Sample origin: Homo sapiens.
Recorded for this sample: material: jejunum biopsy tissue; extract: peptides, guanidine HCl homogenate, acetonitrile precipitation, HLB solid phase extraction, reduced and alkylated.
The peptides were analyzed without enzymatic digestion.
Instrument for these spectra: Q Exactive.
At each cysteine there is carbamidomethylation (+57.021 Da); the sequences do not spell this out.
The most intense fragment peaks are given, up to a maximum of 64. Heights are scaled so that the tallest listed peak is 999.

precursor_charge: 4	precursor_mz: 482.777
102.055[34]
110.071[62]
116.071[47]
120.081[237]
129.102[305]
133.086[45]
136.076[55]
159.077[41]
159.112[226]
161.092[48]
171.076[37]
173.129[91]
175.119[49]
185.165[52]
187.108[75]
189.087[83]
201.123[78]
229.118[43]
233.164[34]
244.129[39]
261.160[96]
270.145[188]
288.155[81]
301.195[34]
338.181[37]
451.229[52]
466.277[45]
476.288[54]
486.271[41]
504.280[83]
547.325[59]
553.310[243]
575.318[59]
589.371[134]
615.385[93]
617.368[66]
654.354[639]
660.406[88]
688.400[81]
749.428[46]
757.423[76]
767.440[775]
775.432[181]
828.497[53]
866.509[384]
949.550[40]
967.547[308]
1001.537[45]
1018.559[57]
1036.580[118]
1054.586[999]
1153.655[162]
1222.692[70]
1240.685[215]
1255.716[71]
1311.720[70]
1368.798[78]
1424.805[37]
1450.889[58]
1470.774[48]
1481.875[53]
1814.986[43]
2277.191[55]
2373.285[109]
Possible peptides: {"LDKFLASVSTVLTSKYR": 0.99}
PTMs: none | Theoretical neutral mass: 1927.0779 Da | Explained intensity: 80% | Backbone bonds with an ion: 15 of 16 | Protein: Hemoglobin subunit alpha (HBA1, P69905) | Position in protein: 126-142 | Organism: Homo sapiens | Measured neutral mass: 1927.079 Da | Residues whose order the peaks leave open: K3-F4
What each peak is: {"120.08": "imm. F", "136.08": "imm. Y", "159.08": "int(AS)", "159.11": "int(SV-CO)", "161.09": "int(ST-CO)", "171.08": "int(ST-H2O)", "175.12": "y1", "187.11": "int(SV)", "189.09": "int(ST)", "201.12": "a2", "229.12": "b2", "233.16": "int(FL-CO)", "244.13": "b4-NH3++", "261.16": "int(FL)", "270.15": "int(VST-H2O)", "288.16": "int(VST)", "338.18": "y2", "466.28": "y3", "476.29": "a4", "486.27": "b4-H2O", "504.28": "b4", "553.31": "y4", "589.37": "a5", "617.37": "b5", "654.35": "y5", "660.41": "a6", "688.40": "b6", "749.43": "y6-H2O", "757.42": "b7-H2O", "767.44": "y6", "775.43": "b7", "866.51": "y7", "949.55": "y8-H2O", "967.55": "y8", "1036.58": "y9-H2O", "1054.59": "y9", "1153.66": "y10", "1240.69": "y11", "1311.72": "y12", "1424.81": "y13", "1814.99": "y16"}